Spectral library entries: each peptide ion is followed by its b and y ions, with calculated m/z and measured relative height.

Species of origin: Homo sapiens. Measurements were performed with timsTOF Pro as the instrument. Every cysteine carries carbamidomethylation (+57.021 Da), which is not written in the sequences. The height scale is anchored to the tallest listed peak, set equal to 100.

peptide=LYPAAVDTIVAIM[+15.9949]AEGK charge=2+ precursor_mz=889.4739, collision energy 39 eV
277.155 , 42 b2
374.207 , 30 b3
404.214 , 19 y4
445.245 , 46 b4
516.282 , 70 b5
551.249 , 26 y5
615.350 , 22 b6
664.333 , 31 y6
730.377 , 20 b7
735.371 , 58 y7
831.425 , 28 b8
834.439 , 100 y8
944.509 , 15 b9
947.523 , 30 y9
1043.577 , 31 b10
1048.571 , 24 y10
1163.598 , 8 y11
1262.666 , 27 y12
1333.703 , 20 y13
1404.740 , 21 y14

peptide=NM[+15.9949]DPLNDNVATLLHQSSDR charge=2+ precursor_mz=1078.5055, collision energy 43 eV
377.113 , 86 b3
464.210 , 31 y4
587.249 , 24 b5
592.269 , 100 y5
729.327 , 49 y6
816.319 , 26 b7
842.411 , 37 y7
1056.543 , 30 y9
1127.580 , 56 y10

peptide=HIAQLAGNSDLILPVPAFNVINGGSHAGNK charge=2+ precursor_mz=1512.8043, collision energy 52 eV
322.187 , 100 b3
526.273 , 37 y5
563.330 , 41 b5
670.327 , 40 y7
954.475 , 78 y10
1167.587 , 30 y12
1233.659 , 81 b12
1346.743 , 75 b13
1443.795 , 49 b14

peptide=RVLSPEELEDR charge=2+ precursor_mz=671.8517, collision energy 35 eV
290.146 , 86 y2
369.261 , 85 b3
419.188 , 80 y3
456.293 , 87 b4
532.273 , 100 y4
553.346 , 65 b5
661.315 , 93 y5
682.388 , 59 b6
790.358 , 37 y6
811.431 , 79 b7
887.411 , 82 y7
924.515 , 68 b8
974.443 , 89 y8
1053.557 , 62 b9
1087.527 , 61 y9
1168.584 , 90 b10
1186.595 , 35 y10

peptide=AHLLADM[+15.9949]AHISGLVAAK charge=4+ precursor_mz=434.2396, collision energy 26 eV
209.103 , 48 b2
218.150 , 68 y2
289.187 , 84 y3
322.187 , 80 b3
323.200 , 32 y7++
388.255 , 68 y4
435.271 , 58 b4
448.272 , 91 y9++
488.737 , 100 b9++
545.279 , 55 b10++
557.308 , 69 y11++
558.361 , 59 y6
617.306 , 87 b12++
645.393 , 31 y7
650.340 , 24 y13++
673.848 , 42 b13++
723.382 , 13 b14++
758.477 , 61 y8
763.424 , 58 y15++
768.371 , 46 b7
839.408 , 34 b8
976.467 , 13 b9

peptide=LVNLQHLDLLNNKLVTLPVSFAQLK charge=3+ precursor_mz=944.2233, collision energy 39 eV
327.203 , 51 b3
388.255 , 49 y3
459.293 , 35 y4
568.345 , 35 b5
705.404 , 38 b6
722.450 , 26 y13++
814.978 , 70 b14++
818.488 , 22 b7
864.512 , 46 b15++
889.514 , 26 y8
949.577 , 40 y17++
971.578 , 45 b17++
1020.104 , 100 b18++
1103.646 , 23 y10
1315.798 , 8 y12